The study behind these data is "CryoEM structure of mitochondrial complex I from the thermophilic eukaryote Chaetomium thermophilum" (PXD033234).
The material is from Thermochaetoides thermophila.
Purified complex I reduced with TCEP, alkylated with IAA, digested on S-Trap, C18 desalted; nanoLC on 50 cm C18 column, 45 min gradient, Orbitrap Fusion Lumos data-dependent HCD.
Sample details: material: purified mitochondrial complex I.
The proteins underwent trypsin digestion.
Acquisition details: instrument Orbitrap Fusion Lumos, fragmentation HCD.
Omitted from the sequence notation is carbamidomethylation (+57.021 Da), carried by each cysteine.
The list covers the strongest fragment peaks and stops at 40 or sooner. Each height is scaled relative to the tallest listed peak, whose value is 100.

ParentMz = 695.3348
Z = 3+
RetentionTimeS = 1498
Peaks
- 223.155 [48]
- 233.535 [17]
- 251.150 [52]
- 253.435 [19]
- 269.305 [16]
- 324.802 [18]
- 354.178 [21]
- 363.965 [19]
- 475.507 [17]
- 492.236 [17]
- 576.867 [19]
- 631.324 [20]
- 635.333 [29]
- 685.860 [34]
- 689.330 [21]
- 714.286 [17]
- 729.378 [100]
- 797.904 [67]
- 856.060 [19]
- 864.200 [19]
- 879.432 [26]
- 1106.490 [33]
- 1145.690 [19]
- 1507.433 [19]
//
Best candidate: (pyro)-QGASYHSTGPAGGRPASGLSSR
Estimated confidence: toss-up
Measured neutral mass: 2082.983 Da
Fragment annotation:
635.33  y14^2
685.86  y15^2
689.33  p-H2O^3
714.29  b7
729.38  y16^2
797.90  y17^2
879.43  y18^2